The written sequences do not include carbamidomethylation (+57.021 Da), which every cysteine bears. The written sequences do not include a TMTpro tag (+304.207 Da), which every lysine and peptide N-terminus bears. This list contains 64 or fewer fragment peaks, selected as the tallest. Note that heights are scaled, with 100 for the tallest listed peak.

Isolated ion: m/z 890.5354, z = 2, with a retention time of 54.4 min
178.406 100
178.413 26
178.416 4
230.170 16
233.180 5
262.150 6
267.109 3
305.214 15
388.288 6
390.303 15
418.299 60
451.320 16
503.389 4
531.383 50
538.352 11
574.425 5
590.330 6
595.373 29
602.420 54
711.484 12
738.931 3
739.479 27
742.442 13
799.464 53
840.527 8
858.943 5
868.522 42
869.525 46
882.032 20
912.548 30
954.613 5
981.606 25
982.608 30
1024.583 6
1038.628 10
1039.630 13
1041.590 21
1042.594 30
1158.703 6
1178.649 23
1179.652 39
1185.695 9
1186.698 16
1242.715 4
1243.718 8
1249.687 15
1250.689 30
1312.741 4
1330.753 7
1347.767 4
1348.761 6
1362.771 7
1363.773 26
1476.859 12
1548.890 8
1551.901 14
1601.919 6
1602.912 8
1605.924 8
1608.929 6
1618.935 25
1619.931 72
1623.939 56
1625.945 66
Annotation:
267.11 internal HE
305.21 whole tag
390.30 a1+
418.30 b1+
451.32 y1+
503.39 a2+
531.38 b2+
538.35 y2+
574.43 a3+
595.37 y3+
602.42 b3+
711.48 a4+
739.48 b4+
742.44 y4+
799.46 y5+
840.53 a5+
868.52 b5+
869.53 b5+ 13C
912.55 y6+
981.61 b6+
982.61 b6+ 13C
1038.63 b7+
1039.63 b7+ 13C
1041.59 y7+
1178.65 y8+
1185.70 b8+
1242.72 b9+
1249.69 y9+
1362.77 y10+
Likeliest peptide: LLAHEIGFGSK
How sure: 99%
Molecular formula: C70[13C]14H136N16[15N]4O21
Mass error: +1.3 ppm
Explained intensity: 50%
Backbone bonds with an ion: 10 of 10
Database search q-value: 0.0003
Source protein: Parkinson disease protein 7 (PARK7, Q99497)
Position in protein: 112-122
Neutral mass: 1779.056 Da
Specificity: one end was not made by the enzyme

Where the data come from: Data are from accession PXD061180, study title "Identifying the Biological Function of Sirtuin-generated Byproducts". Organism of origin: Homo sapiens. Proteins were digested with trypsin. Recorded with HCD fragmentation (instrument: Orbitrap Fusion Lumos).